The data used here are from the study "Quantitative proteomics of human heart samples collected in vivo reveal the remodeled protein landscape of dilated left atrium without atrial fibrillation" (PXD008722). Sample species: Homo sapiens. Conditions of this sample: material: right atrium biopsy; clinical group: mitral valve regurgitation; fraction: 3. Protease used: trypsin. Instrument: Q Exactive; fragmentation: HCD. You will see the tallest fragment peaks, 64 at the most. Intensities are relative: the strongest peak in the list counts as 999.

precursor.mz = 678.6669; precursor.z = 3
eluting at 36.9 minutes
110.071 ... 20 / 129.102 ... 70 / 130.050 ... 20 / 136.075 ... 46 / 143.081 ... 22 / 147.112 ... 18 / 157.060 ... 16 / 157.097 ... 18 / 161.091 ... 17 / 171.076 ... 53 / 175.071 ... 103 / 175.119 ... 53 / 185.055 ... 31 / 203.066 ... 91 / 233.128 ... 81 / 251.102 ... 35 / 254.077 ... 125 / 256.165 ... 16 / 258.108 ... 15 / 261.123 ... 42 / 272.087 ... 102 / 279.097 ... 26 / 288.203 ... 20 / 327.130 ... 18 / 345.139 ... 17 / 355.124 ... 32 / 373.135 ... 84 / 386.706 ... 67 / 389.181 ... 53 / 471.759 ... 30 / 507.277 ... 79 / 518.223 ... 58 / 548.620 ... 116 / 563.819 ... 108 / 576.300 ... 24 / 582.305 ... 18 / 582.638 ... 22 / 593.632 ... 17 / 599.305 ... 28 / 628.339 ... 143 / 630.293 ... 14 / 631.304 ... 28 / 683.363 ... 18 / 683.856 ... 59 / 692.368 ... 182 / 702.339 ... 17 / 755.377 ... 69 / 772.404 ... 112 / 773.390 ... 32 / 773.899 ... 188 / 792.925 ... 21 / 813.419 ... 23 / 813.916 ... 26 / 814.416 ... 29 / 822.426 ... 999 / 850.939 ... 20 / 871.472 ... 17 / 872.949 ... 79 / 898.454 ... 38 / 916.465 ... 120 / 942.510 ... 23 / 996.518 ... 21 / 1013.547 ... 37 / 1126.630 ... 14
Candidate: DSSTPYQEIAAVPSAGRER, 99%
Modifications: none
Formula: C85H136N26O32
Cleavages seen: 12 of 18
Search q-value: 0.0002
Taxon: Homo sapiens
Order not fixed by the main ion series: D1-S2, P13-E18
Fragment ions:
- y_15²⁺, 822.426
- y_14²⁺, 773.899
- y_13²⁺, 692.368
- y_12²⁺, 628.339
- y_17²⁺, 916.465
- y_7, 772.404
- y_11²⁺, 563.819
- a_2, 175.071
- b_3-H2O, 272.087
- b_2, 203.066
- b_4-H2O, 373.135
- PY-CO internal, 233.128
- y_10²⁺, 507.277
- y_16²⁺, 872.949
- y_7-NH3, 755.377
- y_7²⁺, 386.706
- y_13-NH3²⁺, 683.856
- PYQE internal, 518.223
- y_1, 175.119
- PYQ internal, 389.181
- immonium Y, 136.075
- PY internal, 261.123
- y_10, 1013.547
- b_2-H2O, 185.055
- y_9²⁺, 471.759
- y_15-NH3²⁺ iso1, 814.416
- PYQEI internal, 631.304
- y_15-NH3²⁺, 813.916
- y_15-H2O²⁺, 813.419
- y_9, 942.510
- AA internal, 143.081
- y_16³⁺ iso1, 582.638
- y_10-NH3, 996.518
- y_16³⁺, 582.305
- y_13-H2O²⁺, 683.363
- PYQEIA internal, 702.339
- y_8, 871.472
- IAA internal, 256.165
- QE internal, 258.108
- y_11, 1126.630